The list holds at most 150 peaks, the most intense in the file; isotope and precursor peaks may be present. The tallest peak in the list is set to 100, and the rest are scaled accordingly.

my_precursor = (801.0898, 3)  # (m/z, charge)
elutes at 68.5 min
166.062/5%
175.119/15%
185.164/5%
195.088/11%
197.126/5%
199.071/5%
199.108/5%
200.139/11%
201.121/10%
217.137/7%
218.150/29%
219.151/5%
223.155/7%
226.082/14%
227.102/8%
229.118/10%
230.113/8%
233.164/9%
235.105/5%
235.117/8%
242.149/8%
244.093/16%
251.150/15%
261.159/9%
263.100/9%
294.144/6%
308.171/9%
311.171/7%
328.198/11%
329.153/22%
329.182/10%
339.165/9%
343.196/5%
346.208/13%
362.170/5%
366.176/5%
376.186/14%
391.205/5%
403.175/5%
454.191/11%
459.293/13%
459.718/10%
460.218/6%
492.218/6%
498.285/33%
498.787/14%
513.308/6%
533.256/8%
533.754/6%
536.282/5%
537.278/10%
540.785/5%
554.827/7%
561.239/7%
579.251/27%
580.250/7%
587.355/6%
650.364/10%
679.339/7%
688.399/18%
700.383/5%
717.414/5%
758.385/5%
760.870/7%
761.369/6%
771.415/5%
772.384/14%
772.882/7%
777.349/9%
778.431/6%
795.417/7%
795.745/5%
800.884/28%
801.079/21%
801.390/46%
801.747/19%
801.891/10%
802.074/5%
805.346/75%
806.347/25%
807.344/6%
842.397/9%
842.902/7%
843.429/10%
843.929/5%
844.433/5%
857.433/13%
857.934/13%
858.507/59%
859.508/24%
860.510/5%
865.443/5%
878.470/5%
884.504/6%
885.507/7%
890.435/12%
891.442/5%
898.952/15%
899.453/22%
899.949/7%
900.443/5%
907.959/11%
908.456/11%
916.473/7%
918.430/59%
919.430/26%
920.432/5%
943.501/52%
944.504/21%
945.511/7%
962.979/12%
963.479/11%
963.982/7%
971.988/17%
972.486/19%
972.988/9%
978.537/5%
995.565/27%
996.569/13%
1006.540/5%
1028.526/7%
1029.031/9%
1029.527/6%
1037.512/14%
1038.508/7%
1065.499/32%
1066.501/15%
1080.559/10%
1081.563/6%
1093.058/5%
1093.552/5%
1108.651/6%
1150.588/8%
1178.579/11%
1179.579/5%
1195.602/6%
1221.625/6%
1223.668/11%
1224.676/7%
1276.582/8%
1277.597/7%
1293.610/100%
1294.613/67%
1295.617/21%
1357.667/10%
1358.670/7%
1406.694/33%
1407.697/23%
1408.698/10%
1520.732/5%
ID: RGDYSPELFLDLHGLTQLQAK
Probability correct: 99%
Competing matches: none
Elemental formula: C108H169N29O33 | Calculated monoisotopic mass: 2400.2438 Da | Error: +1.6 ppm | Share of listed intensity explained: 70% | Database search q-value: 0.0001 | Order taken from the database: R1-D3, P6-E7, G14-L15, A20-K21
Peak annotations:
195.088	HG internal
199.108	PE-28 internal
200.139	y2-18
201.121	y2-17
218.150	y2
219.151	y2 isotope
223.155	LH-28 internal
227.102	PE internal
229.118	LD internal
230.113	TQ internal
233.164	LF-28 internal
242.149	QL internal
251.150	LH internal
261.159	LF internal
308.171	LHG internal
328.198	y3-18
329.153	b3
329.182	y3-17
343.196	LTQ internal
346.208	y3
366.176	DLH internal
376.186	FLD internal
403.175	b7^2+
459.293	y4
459.718	b8^2+
460.218	b8^2+ isotope
492.218	b4
498.285	y9^2+
498.787	y9^2+ isotope
533.256	b9^2+
533.754	b9^2+ isotope
554.827	y10^2+
561.239	b5-18
579.251	b5
580.250	b5 isotope
587.355	y5
688.399	y6
772.384	b13^2+
772.882	b13^2+ isotope
777.349	a7
795.417	prec-17^3+
795.745	prec-17^3+ isotope
805.346	b7
806.347	b7 isotope
807.344	b7 2nd isotope
857.433	b15^2+
857.934	b15^2+ isotope
858.507	y8
859.508	y8 isotope
860.510	y8 2nd isotope
890.435	a8
891.442	a8 isotope
898.952	b16-18^2+
899.453	b16-17^2+
899.949	b16-17^2+ isotope
900.443	b16-17^2+ 2nd isotope
907.959	b16^2+
908.456	b16^2+ isotope
918.430	b8
919.430	b8 isotope
920.432	b8 2nd isotope
962.979	b17-18^2+
963.479	b17-18^2+ isotope
963.982	b17-18^2+ 2nd isotope
971.988	b17^2+
972.486	b17^2+ isotope
972.988	b17^2+ 2nd isotope
978.537	y9-17
995.565	y9
996.569	y9 isotope
1028.526	b18^2+
1029.031	b18^2+ isotope
1029.527	b18^2+ 2nd isotope
1065.499	b9
1066.501	b9 isotope
1108.651	y10
1150.588	a10
1178.579	b10
1179.579	b10 isotope
1223.668	y11
1224.676	y11 isotope
1276.582	b11-17
1277.597	b11-17 isotope
1293.610	b11
1294.613	b11 isotope
1295.617	b11 2nd isotope
1406.694	b12
1407.697	b12 isotope
1408.698	b12 2nd isotope

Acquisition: Origin (species): Escherichia coli. The proteins underwent trypsin digestion. Note that the data were acquired on Q Exactive with HCD fragmentation.